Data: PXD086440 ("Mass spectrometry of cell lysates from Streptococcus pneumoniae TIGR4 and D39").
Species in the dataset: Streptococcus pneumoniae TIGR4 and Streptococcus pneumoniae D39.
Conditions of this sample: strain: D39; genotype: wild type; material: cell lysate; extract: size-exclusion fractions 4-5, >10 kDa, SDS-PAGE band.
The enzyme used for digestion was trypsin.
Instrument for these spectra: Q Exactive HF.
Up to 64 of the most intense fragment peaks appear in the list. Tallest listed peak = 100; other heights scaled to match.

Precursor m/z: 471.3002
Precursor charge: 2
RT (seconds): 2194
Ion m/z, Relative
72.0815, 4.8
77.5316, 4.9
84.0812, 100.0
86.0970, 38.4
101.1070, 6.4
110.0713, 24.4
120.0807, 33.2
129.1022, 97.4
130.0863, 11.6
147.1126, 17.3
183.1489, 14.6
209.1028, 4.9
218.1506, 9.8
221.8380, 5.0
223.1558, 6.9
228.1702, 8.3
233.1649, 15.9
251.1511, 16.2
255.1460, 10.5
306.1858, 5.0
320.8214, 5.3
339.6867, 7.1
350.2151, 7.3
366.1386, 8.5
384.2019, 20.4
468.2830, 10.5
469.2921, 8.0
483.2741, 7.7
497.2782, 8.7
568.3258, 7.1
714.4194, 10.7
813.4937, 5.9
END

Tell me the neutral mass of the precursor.
First m/z − 1.00728, then × 2: 940.586 Da.

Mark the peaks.
147.1126 [y1], 218.1506 [y2], 714.4194 [y6], 813.4937 [y7], 228.1702 [b2], 306.1858 [b5^2], 129.1022 [y1-H2O], 130.0863 [y1-NH3], 101.1070 [a1], 350.2151 [internal VHL], 384.2019 [internal FVH], 72.0815 [imm(V)], 84.0812 [imm(K-NH3)], 86.0970 [imm(L/I)], 110.0713 [imm(H)], 120.0807 [imm(F)]

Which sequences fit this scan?
KVFVHLAK
Posterior probability: 99%

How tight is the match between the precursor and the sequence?
The computed m/z is 471.3002; the error is therefore 0.0 ppm.

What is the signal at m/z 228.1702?
The peak at m/z 228.1702 is assigned to b2, which represents the first 2 residues (KV), charge 1+.

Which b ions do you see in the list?
b2 and b5.